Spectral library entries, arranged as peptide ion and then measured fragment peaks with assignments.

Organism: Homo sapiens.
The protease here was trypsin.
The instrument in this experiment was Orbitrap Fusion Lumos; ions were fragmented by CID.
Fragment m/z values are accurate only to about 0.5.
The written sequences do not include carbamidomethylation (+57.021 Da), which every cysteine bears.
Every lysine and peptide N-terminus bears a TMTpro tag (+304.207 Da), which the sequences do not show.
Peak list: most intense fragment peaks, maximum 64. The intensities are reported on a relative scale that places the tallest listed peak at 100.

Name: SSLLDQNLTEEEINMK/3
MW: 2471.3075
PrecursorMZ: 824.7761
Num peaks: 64
305.34 3
388.30 4
451.34 43 y1
452.39 6 y1+i
489.23 4
508.44 10
582.37 19 y2
583.38 5 y2+i
588.27 8 b8^2
589.00 10
602.45 3
615.37 3
621.49 3
630.24 8
639.07 8 b9^2
672.14 2
678.36 4 y3-H2O
679.27 7
681.76 3
694.38 11 b10-H2O^2
695.12 6
696.29 41 y3
697.51 20
705.36 7 b4
716.16 4
738.78 2
753.32 3
754.51 3
759.15 5
767.98 14 b11^2
786.86 4
792.61 6
795.91 3
807.94 3
809.42 15 y4
812.16 3
813.03 19
813.86 8
815.92 2
819.15 3
832.61 26 b12^2
851.70 7
880.28 4
889.26 55 b13^2
937.60 3
938.43 8 y5
946.00 4 b14^2
946.74 4
948.75 6
960.40 2
974.26 6
1002.61 6
1003.44 4
1011.87 100 b15^2
1013.39 3
1062.56 5 b7
1067.37 3
1175.65 12 b8
1176.70 10 b8+i
1276.59 4 b9
1277.34 4
1363.00 3
1405.70 5 b10
1406.64 3 b10+i
Estimated confidence: near certain

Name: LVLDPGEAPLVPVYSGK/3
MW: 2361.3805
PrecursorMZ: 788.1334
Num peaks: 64
310.39 1
360.29 1
447.21 2
451.56 5
477.93 13 y6^2
478.65 2
508.37 7 y2
514.83 2 b7^2
527.29 2
550.49 2 b8^2
595.36 6 y3
598.99 3 b9^2
599.81 1
632.61 15 y9^2
634.13 1
641.77 2
655.66 16 b10^2
656.66 2
666.22 1
668.09 2 y10^2
669.52 1
687.64 1
688.50 1
690.15 1
691.30 2
705.16 100 b11^2
706.93 1
720.45 1
740.08 1
745.41 3 b4
746.35 1 b4+i
758.39 4 y4
759.49 2 y4+i
762.08 1
767.07 2
775.63 3
779.10 2
782.43 1
803.21 1
807.19 1
813.56 1
834.02 1
857.37 1
865.61 1
884.99 2
891.29 2
900.24 2
909.71 1
924.84 1
928.31 3 b15^2
946.78 1
953.44 2
954.56 41 y6
955.55 16 y6+i
956.45 4
1028.70 3 b7
1029.67 2 b7+i
1099.57 10 b8
1100.63 6 b8+i
1114.05 1
1263.86 2
1408.03 1
1408.82 8 b11
1409.80 9
Estimated confidence: near certain